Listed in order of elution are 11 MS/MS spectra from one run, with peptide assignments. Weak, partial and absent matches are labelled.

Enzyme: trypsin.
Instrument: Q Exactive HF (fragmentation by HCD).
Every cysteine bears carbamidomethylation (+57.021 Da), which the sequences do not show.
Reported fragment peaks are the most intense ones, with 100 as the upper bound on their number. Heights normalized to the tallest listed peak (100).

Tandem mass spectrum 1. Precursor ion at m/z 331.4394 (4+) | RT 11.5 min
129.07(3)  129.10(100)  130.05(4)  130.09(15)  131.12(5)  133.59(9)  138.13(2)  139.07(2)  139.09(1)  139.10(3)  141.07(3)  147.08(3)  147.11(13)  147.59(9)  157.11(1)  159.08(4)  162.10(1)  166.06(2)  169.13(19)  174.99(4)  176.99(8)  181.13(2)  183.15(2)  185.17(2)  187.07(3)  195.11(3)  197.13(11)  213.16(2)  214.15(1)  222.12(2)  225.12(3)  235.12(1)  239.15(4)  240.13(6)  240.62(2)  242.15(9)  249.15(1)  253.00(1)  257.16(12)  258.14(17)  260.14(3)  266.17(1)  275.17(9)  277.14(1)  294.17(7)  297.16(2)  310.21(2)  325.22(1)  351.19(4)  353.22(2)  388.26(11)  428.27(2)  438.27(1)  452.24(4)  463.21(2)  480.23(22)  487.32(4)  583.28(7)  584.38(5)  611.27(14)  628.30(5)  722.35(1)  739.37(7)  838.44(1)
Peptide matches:
- RHGEMKPVIQK 0.99
Peak labels: 129.10 y1-H2O; 130.09 y1-NH3; 139.07 b2-NH3^2; 147.11 y1; 147.59 b2^2; 240.62 b4^2; 257.16 y2-H2O; 258.14 y2-NH3; 266.17 a2; 275.17 y2; 277.14 b2-NH3; 294.17 b2; 310.21 int PVI; 325.22 int KPV; 351.19 b3; 388.26 y3; 438.27 int PVIQ; 452.24 a4; 463.21 b4-NH3; 480.23 b4; 487.32 y4; 583.28 a5; 584.38 y5; 611.27 b5; 739.37 b6

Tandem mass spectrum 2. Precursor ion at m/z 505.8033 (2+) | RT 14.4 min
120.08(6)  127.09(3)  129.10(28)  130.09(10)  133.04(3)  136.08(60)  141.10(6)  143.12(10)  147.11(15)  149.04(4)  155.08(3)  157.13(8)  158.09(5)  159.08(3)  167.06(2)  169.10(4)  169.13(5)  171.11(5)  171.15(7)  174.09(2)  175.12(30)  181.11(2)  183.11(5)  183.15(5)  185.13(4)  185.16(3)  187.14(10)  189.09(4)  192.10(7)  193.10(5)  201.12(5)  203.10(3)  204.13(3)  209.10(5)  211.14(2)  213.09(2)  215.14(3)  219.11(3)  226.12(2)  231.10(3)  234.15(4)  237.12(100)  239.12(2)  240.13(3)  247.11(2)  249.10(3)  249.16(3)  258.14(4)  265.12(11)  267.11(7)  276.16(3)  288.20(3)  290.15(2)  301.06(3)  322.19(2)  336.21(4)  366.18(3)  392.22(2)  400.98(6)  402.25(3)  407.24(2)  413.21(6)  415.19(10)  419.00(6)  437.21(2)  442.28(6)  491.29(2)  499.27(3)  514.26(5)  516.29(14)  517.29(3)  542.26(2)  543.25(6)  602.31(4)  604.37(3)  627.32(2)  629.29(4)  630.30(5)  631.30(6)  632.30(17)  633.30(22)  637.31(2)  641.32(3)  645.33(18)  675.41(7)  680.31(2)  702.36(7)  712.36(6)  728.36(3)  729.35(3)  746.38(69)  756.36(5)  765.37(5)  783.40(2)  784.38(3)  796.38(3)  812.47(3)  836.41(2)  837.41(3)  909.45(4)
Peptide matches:
- VVHALVSASK 0.90
Peak labels: 129.10 y1-H2O; 130.09 y1-NH3; 147.11 y1; 171.15 a2; 234.15 y2; 336.21 b3; 392.22 y4; 407.24 b4; 491.29 y5; 604.37 y6; 675.41 y7; 812.47 y8

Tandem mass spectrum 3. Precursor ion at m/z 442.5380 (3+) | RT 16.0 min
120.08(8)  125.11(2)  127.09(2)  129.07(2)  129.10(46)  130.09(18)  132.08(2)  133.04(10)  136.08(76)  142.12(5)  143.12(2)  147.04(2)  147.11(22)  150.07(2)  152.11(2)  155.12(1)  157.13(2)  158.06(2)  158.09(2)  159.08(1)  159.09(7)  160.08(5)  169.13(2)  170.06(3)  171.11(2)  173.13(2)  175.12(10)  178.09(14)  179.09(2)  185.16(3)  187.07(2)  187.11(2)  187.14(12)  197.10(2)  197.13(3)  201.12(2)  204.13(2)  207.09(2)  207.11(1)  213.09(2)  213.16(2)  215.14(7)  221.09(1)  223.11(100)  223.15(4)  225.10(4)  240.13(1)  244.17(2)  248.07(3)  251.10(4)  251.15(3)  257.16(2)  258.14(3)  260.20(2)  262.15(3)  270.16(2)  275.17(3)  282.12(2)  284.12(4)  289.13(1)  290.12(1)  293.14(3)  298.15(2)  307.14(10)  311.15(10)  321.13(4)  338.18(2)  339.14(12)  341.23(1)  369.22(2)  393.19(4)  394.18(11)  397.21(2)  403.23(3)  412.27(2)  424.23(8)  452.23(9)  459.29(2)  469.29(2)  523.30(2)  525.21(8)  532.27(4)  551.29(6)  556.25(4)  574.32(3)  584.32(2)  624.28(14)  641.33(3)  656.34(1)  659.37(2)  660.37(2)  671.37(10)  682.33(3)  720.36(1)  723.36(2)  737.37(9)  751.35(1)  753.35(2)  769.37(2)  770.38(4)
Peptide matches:
- SYGGSHIVMSCK 0.99
Peak labels: 129.10 y1-H2O; 130.09 y1-NH3; 133.04 C(cam) immonium; 136.08 Y immonium; 147.11 y1; 185.16 int IV-CO; 197.10 int SH-CO; 207.09 int SH-H2O; 213.16 int IV; 221.09 int YG; 223.11 a2; 223.15 int HI-CO; 225.10 int SH; 248.07 int SC; 251.10 b2; 251.15 int HI; 282.12 int GSH; 289.13 y2-H2O; 290.12 b3-H2O; 307.14 y2; 338.18 int SHI; 339.14 int GGSH; 394.18 y3; 525.21 y4; 624.28 y5; 737.37 y6

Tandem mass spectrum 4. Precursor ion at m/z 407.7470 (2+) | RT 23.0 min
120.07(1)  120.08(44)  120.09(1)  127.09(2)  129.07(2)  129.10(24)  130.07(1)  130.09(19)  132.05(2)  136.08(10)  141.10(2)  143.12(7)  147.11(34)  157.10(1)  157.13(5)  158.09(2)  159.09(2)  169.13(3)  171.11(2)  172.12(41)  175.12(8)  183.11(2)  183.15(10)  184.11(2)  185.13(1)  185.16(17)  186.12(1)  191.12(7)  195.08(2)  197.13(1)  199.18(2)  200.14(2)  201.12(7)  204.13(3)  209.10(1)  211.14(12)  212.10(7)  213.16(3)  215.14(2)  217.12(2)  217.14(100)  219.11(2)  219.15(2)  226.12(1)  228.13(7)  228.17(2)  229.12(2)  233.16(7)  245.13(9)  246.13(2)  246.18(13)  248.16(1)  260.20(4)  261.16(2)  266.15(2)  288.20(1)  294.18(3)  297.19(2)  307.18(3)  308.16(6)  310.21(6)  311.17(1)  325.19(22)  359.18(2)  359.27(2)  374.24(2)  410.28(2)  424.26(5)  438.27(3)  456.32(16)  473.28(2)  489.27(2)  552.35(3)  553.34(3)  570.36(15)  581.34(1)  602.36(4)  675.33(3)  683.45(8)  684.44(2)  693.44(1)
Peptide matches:
- MINPIVK 0.99
Peak labels: 129.10 y1-H2O; 130.09 y1-NH3; 147.11 y1; 217.14 a2; 228.17 y2-H2O; 245.13 b2; 246.18 y2; 310.21 int PIV; 325.19 int INP; 359.18 b3; 359.27 y3; 424.26 int NPIV; 438.27 int INPI; 456.32 y4; 553.34 y5-NH3; 570.36 y5; 683.45 y6

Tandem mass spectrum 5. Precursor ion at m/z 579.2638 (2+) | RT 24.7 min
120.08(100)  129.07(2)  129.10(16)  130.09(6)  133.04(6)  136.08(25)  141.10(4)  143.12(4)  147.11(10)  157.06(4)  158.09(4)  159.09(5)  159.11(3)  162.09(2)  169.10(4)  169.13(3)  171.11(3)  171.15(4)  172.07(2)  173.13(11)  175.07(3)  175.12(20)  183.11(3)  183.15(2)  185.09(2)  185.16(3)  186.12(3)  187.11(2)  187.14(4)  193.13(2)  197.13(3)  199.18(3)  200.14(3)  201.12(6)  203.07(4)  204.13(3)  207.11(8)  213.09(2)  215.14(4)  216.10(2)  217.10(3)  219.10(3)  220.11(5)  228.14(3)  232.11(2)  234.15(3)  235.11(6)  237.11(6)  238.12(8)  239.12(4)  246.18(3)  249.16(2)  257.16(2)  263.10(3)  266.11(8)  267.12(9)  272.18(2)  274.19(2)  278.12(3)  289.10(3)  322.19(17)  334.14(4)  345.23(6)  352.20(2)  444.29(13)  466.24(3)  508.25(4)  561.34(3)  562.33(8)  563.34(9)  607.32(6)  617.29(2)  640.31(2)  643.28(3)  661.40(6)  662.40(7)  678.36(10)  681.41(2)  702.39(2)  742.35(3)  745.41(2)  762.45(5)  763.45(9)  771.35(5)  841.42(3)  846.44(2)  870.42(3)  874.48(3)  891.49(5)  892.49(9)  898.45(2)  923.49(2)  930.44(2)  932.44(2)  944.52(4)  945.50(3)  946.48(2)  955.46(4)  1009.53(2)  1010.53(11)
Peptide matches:
- SDGGYAVADFR 0.99
Peak labels: 120.08 F immonium; 136.08 Y immonium; 158.09 y1-NH3; 175.07 a2; 175.12 y1; 203.07 b2; 278.12 int GGY; 322.19 y2; 334.14 int ADF; 508.25 y4; 607.32 y5; 678.36 y6; 841.42 y7; 898.45 y8; 955.46 y9

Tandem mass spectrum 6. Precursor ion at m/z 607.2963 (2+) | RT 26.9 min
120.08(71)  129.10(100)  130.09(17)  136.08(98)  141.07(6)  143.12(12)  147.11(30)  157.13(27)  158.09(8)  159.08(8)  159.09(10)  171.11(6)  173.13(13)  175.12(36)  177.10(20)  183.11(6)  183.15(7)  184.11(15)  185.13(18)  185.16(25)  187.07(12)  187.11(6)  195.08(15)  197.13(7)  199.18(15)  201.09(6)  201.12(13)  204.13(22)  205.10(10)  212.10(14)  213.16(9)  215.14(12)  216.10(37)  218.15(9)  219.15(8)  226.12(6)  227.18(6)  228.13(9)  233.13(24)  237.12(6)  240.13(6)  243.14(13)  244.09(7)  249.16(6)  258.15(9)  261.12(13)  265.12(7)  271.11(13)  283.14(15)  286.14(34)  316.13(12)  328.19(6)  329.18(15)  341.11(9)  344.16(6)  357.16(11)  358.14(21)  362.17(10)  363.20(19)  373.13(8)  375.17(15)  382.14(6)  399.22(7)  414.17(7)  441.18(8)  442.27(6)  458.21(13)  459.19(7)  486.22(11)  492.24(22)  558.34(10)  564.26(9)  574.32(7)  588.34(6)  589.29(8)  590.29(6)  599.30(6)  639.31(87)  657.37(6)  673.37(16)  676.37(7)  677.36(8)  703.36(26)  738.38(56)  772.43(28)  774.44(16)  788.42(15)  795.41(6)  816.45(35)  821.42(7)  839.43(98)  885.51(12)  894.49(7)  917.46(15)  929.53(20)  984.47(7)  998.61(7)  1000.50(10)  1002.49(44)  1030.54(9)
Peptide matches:
- NPYTVFESTR 0.99
Peak labels: 120.08 F immonium; 136.08 Y immonium; 158.09 y1-NH3; 175.12 y1; 184.11 a2; 195.08 b2-NH3; 212.10 b2; 344.16 int PYT-H2O; 357.16 b3-H2O; 358.14 b3-NH3; 362.17 int PYT; 363.20 y3; 375.17 b3; 492.24 y4; 639.31 y5; 738.38 y6; 821.42 y7-H2O; 839.43 y7; 984.47 y8-H2O; 1002.49 y8
Probably co-isolated: ADVLIEDQLAK, charge 2, m/z 607.83; its peaks: 147.11 y1; 187.07 b2; 218.15 y2; 286.14 b3; 399.22 b4; 574.32 y5; 703.36 y6; 816.45 y7; 929.53 y8

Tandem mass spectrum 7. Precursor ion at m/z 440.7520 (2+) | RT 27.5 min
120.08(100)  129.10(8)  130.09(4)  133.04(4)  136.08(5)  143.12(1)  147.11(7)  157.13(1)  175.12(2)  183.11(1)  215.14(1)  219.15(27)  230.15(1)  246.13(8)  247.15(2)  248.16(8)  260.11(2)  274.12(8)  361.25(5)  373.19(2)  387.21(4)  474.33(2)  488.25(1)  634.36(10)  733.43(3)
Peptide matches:
- FVCLLTK 0.99
Peak labels: 120.08 F immonium; 129.10 y1-H2O; 130.09 y1-NH3; 133.04 C(cam) immonium; 147.11 y1; 215.14 int LT; 219.15 a2; 230.15 y2-H2O; 246.13 int CL-CO; 247.15 b2; 248.16 y2; 260.11 int VC; 274.12 int CL; 361.25 y3; 373.19 int VCL; 387.21 int CLL; 474.33 y4; 488.25 int CLLT; 634.36 y5; 733.43 y6

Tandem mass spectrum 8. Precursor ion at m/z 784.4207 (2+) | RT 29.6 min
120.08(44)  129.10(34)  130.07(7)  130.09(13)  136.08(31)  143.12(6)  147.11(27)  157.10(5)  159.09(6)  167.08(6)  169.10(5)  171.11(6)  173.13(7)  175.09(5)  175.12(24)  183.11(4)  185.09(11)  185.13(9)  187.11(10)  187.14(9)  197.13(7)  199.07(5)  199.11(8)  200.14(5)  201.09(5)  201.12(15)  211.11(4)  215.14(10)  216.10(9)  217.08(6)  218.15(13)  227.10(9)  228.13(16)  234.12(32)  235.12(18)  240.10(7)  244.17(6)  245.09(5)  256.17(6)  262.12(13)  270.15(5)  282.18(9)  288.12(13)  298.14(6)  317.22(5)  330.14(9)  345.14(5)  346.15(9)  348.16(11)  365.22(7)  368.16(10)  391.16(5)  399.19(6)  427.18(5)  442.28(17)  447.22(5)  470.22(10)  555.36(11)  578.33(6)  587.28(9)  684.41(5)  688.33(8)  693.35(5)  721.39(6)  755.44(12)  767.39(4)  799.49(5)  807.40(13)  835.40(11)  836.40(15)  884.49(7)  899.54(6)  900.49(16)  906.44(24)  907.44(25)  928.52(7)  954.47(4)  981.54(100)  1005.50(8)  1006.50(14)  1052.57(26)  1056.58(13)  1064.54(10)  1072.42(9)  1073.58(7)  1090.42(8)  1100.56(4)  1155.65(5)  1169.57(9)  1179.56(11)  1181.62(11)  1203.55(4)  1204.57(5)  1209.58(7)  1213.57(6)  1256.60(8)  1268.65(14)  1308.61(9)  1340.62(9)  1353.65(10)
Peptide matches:
- VSLSEAPEAEIPVAR 0.99
Peak labels: 169.10 b2-H2O; 175.12 y1; 187.11 b2; 282.18 b3-H2O; 288.12 int SEA; 298.14 int EAP; 427.18 int EAPE; 442.28 y4; 555.36 y5; 684.41 y6; 755.44 y7; 884.49 y8; 981.54 y9; 1052.57 y10; 1181.62 y11; 1268.65 y12

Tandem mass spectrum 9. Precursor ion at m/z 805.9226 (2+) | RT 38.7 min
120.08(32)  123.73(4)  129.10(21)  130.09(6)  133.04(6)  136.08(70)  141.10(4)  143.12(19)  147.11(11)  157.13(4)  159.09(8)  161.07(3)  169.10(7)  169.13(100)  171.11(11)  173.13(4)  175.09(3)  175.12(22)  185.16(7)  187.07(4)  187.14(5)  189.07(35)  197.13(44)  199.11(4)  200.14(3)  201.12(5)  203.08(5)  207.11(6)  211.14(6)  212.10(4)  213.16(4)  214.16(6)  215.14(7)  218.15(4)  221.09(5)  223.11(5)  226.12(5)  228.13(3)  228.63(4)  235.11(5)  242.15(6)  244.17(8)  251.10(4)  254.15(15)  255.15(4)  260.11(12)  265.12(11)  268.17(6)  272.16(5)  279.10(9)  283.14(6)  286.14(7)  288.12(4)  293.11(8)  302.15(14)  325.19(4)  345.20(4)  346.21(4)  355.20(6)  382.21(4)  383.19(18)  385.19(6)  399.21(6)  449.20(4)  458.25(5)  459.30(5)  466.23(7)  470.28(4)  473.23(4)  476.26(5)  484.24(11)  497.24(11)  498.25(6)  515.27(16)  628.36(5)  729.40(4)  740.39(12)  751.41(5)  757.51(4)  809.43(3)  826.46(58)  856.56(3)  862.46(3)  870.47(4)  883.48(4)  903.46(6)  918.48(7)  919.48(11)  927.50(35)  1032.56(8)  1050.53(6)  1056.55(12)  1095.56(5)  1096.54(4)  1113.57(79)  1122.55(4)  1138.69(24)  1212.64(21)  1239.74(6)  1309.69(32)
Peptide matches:
- MGLPVGETPTLGPWR 0.99
Peak labels: 159.09 W immonium; 161.07 a2; 175.12 y1; 189.07 b2; 254.15 int PVG; 268.17 int GLP; 272.16 int TLG; 286.14 int VGE; 288.12 int GET; 302.15 b3; 383.19 int PVGE; 399.21 b4; 458.25 y3; 484.24 int PVGET; 498.25 y4-NH3; 515.27 y4; 628.36 y5; 729.40 y6; 740.39 y14^2; 809.43 y7-NH3; 826.46 y7; 927.50 y8; 1056.55 y9; 1095.56 y10-H2O; 1096.54 y10-NH3; 1113.57 y10; 1212.64 y11; 1309.69 y12

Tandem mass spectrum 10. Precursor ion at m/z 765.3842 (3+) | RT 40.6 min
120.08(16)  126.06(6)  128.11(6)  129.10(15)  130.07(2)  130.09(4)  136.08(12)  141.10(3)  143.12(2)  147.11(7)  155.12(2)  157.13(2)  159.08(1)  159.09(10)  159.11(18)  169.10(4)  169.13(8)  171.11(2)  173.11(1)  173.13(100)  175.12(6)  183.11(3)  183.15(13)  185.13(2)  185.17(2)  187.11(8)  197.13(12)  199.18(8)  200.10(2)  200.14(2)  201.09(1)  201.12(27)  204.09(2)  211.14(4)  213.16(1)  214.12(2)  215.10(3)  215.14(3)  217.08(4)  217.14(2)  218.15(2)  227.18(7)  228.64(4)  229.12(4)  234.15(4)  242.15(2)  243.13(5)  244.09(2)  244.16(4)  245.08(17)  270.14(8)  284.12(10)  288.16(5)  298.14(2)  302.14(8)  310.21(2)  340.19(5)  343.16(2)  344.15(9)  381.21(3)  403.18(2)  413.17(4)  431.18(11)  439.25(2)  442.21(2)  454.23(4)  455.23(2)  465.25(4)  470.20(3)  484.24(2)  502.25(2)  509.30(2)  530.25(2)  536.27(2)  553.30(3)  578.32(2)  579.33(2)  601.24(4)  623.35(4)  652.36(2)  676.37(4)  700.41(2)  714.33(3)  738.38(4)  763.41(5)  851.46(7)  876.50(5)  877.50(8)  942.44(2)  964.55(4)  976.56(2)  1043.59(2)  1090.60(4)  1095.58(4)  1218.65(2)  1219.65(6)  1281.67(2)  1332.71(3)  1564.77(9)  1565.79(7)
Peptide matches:
- TVSVDEVPADWMILDNKFSK 0.99
Peak labels: 120.08 F immonium; 129.10 y1-H2O; 130.09 y1-NH3; 147.11 y1; 159.09 W immonium; 173.13 a2; 183.11 b2-H2O; 201.12 b2; 234.15 y2; 270.14 b3-H2O; 284.12 int PAD; 288.16 b3; 302.14 int SVD; 343.16 int LDN; 344.15 int VDE; 381.21 y3; 431.18 int SVDE; 470.20 int PADW; 484.24 b5-H2O; 502.25 b5; 601.24 int PADWM; 623.35 y5; 714.33 int PADWMI; 738.38 y6; 851.46 y7; 964.55 y8; 1095.58 y9; 1281.67 y10; 1564.77 y13
Probably co-isolated: VPIENVLGQIGGGFK, charge 2, m/z 764.43; its peaks: 197.13 b2; 310.21 b3; 439.25 b4; 465.25 y5; 553.30 b5; 763.41 y8; 1218.65 y12

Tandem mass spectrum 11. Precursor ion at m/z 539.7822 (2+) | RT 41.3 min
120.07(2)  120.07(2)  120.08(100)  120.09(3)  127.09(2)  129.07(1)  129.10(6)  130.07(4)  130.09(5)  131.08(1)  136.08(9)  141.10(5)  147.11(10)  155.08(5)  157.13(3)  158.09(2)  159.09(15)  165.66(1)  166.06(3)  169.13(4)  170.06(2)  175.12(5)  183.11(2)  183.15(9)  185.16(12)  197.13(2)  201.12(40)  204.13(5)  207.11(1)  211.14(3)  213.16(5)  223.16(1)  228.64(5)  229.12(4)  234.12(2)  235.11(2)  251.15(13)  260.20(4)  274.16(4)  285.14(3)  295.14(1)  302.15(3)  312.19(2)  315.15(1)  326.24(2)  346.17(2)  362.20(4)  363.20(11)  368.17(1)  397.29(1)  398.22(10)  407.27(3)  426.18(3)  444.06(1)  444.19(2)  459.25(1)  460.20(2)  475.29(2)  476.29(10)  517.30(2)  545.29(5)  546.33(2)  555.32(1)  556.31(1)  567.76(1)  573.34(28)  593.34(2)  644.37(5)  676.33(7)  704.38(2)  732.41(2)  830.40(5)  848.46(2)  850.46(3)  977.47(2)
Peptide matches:
- DLEQWFLK 0.60
Peak labels: 120.08 F immonium; 129.10 y1-H2O; 130.09 y1-NH3; 147.11 y1; 159.09 W immonium; 201.12 a2; 229.12 b2; 260.20 y2; 315.15 int QW; 407.27 y3; 426.18 int EQW-H2O; 444.19 int EQW; 593.34 y4; 704.38 y5-NH3; 850.46 y6
Probably co-isolated: VILAYEPVWAIGTGK, charge 3, m/z 539.64; its peaks: 204.13 y2; 213.16 b2; 326.24 b3; 362.20 y4; 475.29 y5; 546.33 y6; 732.41 y7